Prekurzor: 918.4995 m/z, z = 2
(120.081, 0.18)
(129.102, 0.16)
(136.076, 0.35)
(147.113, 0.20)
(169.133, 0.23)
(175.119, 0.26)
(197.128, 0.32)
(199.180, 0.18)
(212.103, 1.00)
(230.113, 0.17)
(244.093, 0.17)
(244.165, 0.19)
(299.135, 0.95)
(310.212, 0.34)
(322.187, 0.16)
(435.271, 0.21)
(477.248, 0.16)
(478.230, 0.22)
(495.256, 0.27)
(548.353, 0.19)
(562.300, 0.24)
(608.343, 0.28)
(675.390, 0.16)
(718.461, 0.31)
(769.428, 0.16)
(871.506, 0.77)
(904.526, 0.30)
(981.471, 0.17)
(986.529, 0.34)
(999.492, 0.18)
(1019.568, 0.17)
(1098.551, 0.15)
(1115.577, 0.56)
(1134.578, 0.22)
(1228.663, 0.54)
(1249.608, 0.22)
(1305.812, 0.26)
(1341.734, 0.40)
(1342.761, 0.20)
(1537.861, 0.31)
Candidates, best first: {"PNSPVLLEDPVLC[Carbamidomethyl]ALAK": "98%"}
PTMs: carbamidomethylation on C13 | Monoisotopic mass: 1834.9863 Da | Backbone bonds with an ion: 10 of 16 | Neutral mass: 1834.984 Da | Residues whose order the peaks leave open: P1-N2, P4-V5, P10-V11, C13-A16
Assignments: 147.113 -> y1; 562.300 -> y5; 675.390 -> y6; 871.506 -> y8; 986.529 -> y9; 1115.577 -> y10; 1228.663 -> y11; 1341.734 -> y12; 1537.861 -> y14; 769.428 -> y14 2+; 212.103 -> b2; 299.135 -> b3; 495.256 -> b5; 608.343 -> b6; 129.102 -> y1-H2O; 1098.551 -> y10-NH3; 477.248 -> b5-H2O; 478.230 -> b5-NH3; 169.133 -> PV-CO internal; 197.128 -> PV internal; 310.212 -> PVL internal

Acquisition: The origin of the sample is Homo sapiens. Recorded for this sample: material: tumor tissue; clinical group: adamantinomatous craniopharyngioma. The peptides result from digestion with trypsin. Measured on Q Exactive Plus (HCD).